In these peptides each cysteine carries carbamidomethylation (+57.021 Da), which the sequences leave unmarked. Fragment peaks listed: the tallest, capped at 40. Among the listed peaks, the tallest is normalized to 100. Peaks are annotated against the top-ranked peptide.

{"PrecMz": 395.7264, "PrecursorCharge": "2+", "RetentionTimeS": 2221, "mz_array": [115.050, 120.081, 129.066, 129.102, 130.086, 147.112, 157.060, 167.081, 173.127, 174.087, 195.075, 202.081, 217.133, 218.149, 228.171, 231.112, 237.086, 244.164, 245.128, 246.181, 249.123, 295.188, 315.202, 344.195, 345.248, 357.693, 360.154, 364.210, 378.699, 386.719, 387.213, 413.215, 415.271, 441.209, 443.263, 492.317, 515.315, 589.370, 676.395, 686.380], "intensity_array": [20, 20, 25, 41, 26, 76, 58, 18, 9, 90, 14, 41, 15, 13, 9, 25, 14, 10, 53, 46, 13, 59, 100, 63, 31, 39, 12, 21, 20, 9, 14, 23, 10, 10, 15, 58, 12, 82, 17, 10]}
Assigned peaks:
120.08 Imm-F
129.10 y1-H2O
130.09 y1-NH3
147.11 y1
174.09 a2
202.08 b2
217.13 int(PF-CO)
228.17 y2-H2O
245.13 int(PF)
246.18 y2
295.19 y5^2
344.20 int(PFV)
345.25 y3
386.72 parent-H2O^2
387.21 parent-NH3^2
443.26 int(PFVV)
492.32 y4
589.37 y5
676.40 y6
Peptide candidates:
* NSPFVVK | confident
Mods: none
Calculated mass: 789.4385 Da
Precursor error: -0.3 ppm
Share of listed intensity explained: 62%
Bond coverage: 6 of 6
Precursor neutral mass: 789.438 Da

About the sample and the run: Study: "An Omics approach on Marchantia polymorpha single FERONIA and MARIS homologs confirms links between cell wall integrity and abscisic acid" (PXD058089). The analysed material came from Marchantia polymorpha. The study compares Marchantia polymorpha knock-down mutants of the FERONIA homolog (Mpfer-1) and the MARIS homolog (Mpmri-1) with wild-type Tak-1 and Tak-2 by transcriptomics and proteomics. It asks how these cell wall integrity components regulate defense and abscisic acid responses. Experimental condition: run type: fraction series; material: thallus with rhizoids; pooled conditions: Tak-1, Tak-2, Mpfer-1, Mpmri-1; extract: strong cation exchange fractionation; fraction: SCX fraction 5. Enzyme used for proteolysis: trypsin. Instrument: Q Exactive Plus (fragmentation by HCD).